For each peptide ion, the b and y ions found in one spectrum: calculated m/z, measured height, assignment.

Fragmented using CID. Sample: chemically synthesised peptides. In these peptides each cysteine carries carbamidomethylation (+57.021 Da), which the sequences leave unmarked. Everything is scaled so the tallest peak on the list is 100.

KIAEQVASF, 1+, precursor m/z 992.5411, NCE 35
<pre>
  313.223/3 = b3
  423.224/2 = y4
  442.266/9 = b4
  551.282/10 = y5
  570.325/12 = b5
  669.393/68 = b6
  680.325/1 = y6
  740.430/73 = b7
  751.362/2 = y7
  827.462/100 = b8
  864.446/7 = y8
</pre>

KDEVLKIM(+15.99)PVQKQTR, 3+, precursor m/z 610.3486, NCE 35
<pre>
  175.119/1 = y1
  187.090/1 = b3 2+
  244.129/5 = b2
  266.664/1 = y4 2+
  276.167/1 = y2
  330.693/1 = y5 2+
  357.213/1 = b6 2+
  373.172/2 = b3
  380.227/1 = y6 2+
  404.225/4 = y3
  413.755/1 = b7 2+
  428.754/15 = y7 2+
  472.240/3 = b4
  487.273/2 = b8 2+
  502.271/11 = y8 2+
  532.320/7 = y4
  535.799/1 = b9 2+
  558.813/18 = y9 2+
  585.324/13 = b5
  585.334/13 = b10 2+
  622.861/9 = y10 2+
  649.363/1 = b11 2+
  660.379/19 = y5
  679.403/20 = y11 2+
  713.410/7 = b12 2+
  713.419/7 = b6
  728.937/12 = y12 2+
  759.447/2 = y6
  777.440/1 = b13 2+
  793.458/43 = y13 2+
  826.503/3 = b7
  850.972/100 = y14 2+
  856.500/36 = y7
  973.539/2 = b8
  1003.535/5 = y8
  1070.591/1 = b9
  1116.619/3 = y9
  1169.660/1 = b10
  1244.714/1 = y10
  1297.718/1 = b11
  1357.798/1 = y11
  1425.813/1 = b12
  1456.867/1 = y12
</pre>

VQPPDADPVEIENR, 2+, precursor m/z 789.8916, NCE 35
<pre>
  228.134/1 = b2
  289.162/1 = y2
  325.187/1 = b3
  418.204/1 = y3
  422.240/1 = b4
  486.243/1 = y8 2+
  531.289/1 = y4
  537.267/1 = b5
  579.275/1 = y10 2+
  608.304/1 = b6
  627.802/1 = y11 2+
  660.331/1 = y5
  676.328/100 = y12 2+
  723.331/1 = b7
  740.357/1 = y13 2+
  759.400/1 = y6
  820.384/1 = b8
  856.452/2 = y7
  919.452/1 = b9
  971.479/1 = y8
  1042.516/1 = y9
  1048.495/1 = b10
  1157.543/1 = y10
  1161.579/1 = b11
  1254.596/1 = y11
  1290.621/1 = b12
  1351.649/4 = y12
  1404.664/1 = b13
</pre>

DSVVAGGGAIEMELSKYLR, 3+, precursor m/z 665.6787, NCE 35
<pre>
  203.066/1 = b2
  226.137/1 = y3 2+
  288.203/1 = y2
  290.184/1 = y4 2+
  302.135/11 = b3
  333.700/1 = y5 2+
  390.242/1 = y6 2+
  401.203/13 = b4
  451.266/1 = y3
  454.764/8 = y7 2+
  472.240/12 = b5
  520.284/1 = y8 2+
  529.262/3 = b6
  579.361/1 = y4
  584.805/2 = y9 2+
  586.283/3 = b7
  641.347/2 = y10 2+
  643.305/2 = b8
  666.393/1 = y5
  676.866/1 = y11 2+
  714.342/1 = b9
  733.887/13 = y13 2+
  762.398/95 = y14 2+
  772.885/1 = b16 2+
  779.477/1 = y6
  797.917/100 = y15 2+
  827.426/1 = b10
  847.451/91 = y16 2+
  854.417/1 = b17 2+
  896.985/23 = y17 2+
  908.520/1 = y7
  910.959/1 = b18 2+
  940.501/1 = y18 2+
  956.468/1 = b11
  1039.560/1 = y8
  1087.509/1 = b12
  1168.603/1 = y9
  1216.551/1 = b13
  1281.687/1 = y10
  1329.635/1 = b14
  1352.724/1 = y11
  1416.667/1 = b15
  1466.767/1 = y13
</pre>

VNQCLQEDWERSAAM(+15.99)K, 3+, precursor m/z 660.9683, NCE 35
<pre>
  214.119/7 = b2
  262.131/1 = y5 2+
  294.148/1 = y2
  340.181/4 = y6 2+
  342.177/7 = b3
  365.185/3 = y3
  436.222/2 = y4
  497.742/12 = y8 2+
  502.208/7 = b4
  523.254/8 = y5
  555.256/20 = y9 2+
  615.292/14 = b5
  619.777/30 = y10 2+
  679.356/3 = y6
  683.806/46 = y11 2+
  729.825/3 = b11 2+
  740.348/42 = y12 2+
  743.350/3 = b6
  773.341/3 = b12 2+
  808.398/9 = y7
  820.364/78 = y13 2+
  872.393/2 = b7
  884.393/100 = y14 2+
  917.896/7 = b15 2+
  941.415/27 = y15 2+
  987.420/2 = b8
  994.477/9 = y8
  1109.504/1 = y9
  1173.499/1 = b9
  1238.547/1 = y10
  1366.606/1 = y11
</pre>

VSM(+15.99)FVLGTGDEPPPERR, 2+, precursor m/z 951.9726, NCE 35
<pre>
  331.220/7 = y2
  334.143/1 = b3
  481.212/5 = b4
  498.249/4 = y8 2+
  557.315/7 = y4
  577.283/20 = y10 2+
  580.280/7 = b5
  605.794/3 = y11 2+
  654.368/1 = y5
  662.336/6 = y12 2+
  693.364/9 = b6
  750.385/3 = b7
  751.421/100 = y6
  785.405/4 = y14 2+
  851.433/9 = b8
  864.917/6 = b16 2+
  880.464/50 = y7
  902.438/8 = y16 2+
  908.455/16 = b9
  995.490/1 = y8
  1023.482/16 = b10
  1052.512/5 = y9
  1152.524/12 = b11
  1153.560/2 = y10
  1210.581/5 = y11
  1249.577/2 = b12
  1323.665/3 = y12
  1346.630/3 = b13
  1443.682/1 = b14
  1572.725/3 = b15
  1728.826/6 = b16
</pre>

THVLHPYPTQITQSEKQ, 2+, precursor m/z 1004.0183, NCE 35
<pre>
  338.182/11 = b3
  404.214/1 = y3
  451.266/8 = b4
  473.251/1 = b8 2+
  481.251/1 = y8 2+
  491.246/4 = y4
  580.301/1 = y10 2+
  587.804/2 = b10 2+
  588.325/28 = b5
  619.305/1 = y5
  644.346/3 = b11 2+
  661.833/1 = y11 2+
  685.378/4 = b6
  694.870/2 = b12 2+
  710.359/1 = y12 2+
  720.352/9 = y6
  758.899/6 = b13 2+
  778.889/3 = y13 2+
  802.415/6 = b14 2+
  833.436/4 = y7
  835.431/3 = y14 2+
  848.441/19 = b7
  866.936/21 = b15 2+
  884.965/15 = y15 2+
  930.984/39 = b16 2+
  945.494/2 = b8
  953.495/3 = y16 2+
  961.495/2 = y8
  1046.542/2 = b9
  1062.543/1 = y9
  1159.595/23 = y10
  1174.600/8 = b10
  1287.684/21 = b11
  1322.659/6 = y11
  1388.732/5 = b12
  1419.711/100 = y12
  1516.791/13 = b13
  1556.770/20 = y13
  1603.823/2 = b14
  1669.854/7 = y14
  1732.865/8 = b15
  1768.923/2 = y15
  1860.960/1 = b16
</pre>

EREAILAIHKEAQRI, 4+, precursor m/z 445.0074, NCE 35
<pre>
  132.102/1 = y1
  208.100/1 = b3 2+
  208.634/1 = y3 2+
  243.619/1 = b4 2+
  248.817/1 = y6 3+
  286.151/18 = b2
  288.203/1 = y2
  294.503/3 = y7 3+
  300.161/3 = b5 2+
  308.674/1 = y5 2+
  332.198/10 = y8 3+
  355.877/21 = y9 3+
  356.703/8 = b6 2+
  372.722/9 = y6 2+
  387.896/1 = b10 3+
  392.222/4 = b7 2+
  393.572/68 = y10 3+
  415.194/2 = b3
  431.266/6 = y11 3+
  454.589/1 = b12 3+
  454.945/1 = y12 3+
  486.231/28 = b4
  487.299/11 = y4
  497.276/1 = b13 3+
  497.793/63 = y8 2+
  497.960/63 = y13 3+
  517.293/3 = b9 2+
  533.312/100 = y9 2+
  549.309/1 = b14 3+
  549.993/1 = y14 3+
  581.341/14 = b10 2+
  589.854/77 = y10 2+
  599.315/48 = b5
  616.341/10 = y5
  646.396/4 = y11 2+
  681.380/1 = b12 2+
  712.399/8 = b6
  744.436/5 = y6
  745.410/2 = b13 2+
  746.436/1 = y13 2+
  783.436/5 = b7
  881.495/1 = y7
  896.520/1 = b8
  994.579/1 = y8
</pre>

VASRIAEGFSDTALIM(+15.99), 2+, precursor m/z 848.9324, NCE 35
<pre>
  258.145/1 = b3
  279.137/17 = y2
  392.221/11 = y3
  414.246/5 = b4
  463.258/7 = y4
  466.253/1 = b9 2+
  527.330/9 = b5
  564.306/6 = y5
  567.283/1 = b11 2+
  598.367/18 = b6
  617.807/7 = b12 2+
  653.325/26 = b13 2+
  679.333/6 = y6
  709.867/71 = b14 2+
  727.410/30 = b7
  763.880/7 = y14 2+
  766.365/100 = y7
  766.409/100 = b15 2+
  784.431/10 = b8
  799.398/4 = y15 2+
  913.434/4 = y8
  931.500/52 = b9
  970.455/15 = y9
  1018.532/12 = b10
  1099.498/14 = y10
  1133.559/11 = b11
  1170.535/7 = y11
  1234.606/18 = b12
  1283.619/2 = y12
  1305.643/33 = b13
  1418.727/55 = b14
  1439.720/1 = y13
  1526.752/1 = y14
  1531.812/20 = b15
  1597.789/1 = y15
</pre>

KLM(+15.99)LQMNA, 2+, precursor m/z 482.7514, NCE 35
<pre>
  204.098/21 = y2
  242.186/6 = b2
  315.686/4 = b5 2+
  335.138/41 = y3
  381.206/11 = b6 2+
  389.222/37 = b3
  438.228/100 = b7 2+
  463.197/18 = y4
  502.306/26 = b4
  576.281/27 = y5
  630.364/99 = b5
  723.316/7 = y6
  761.405/66 = b6
  836.400/1 = y7
  875.448/12 = b7
</pre>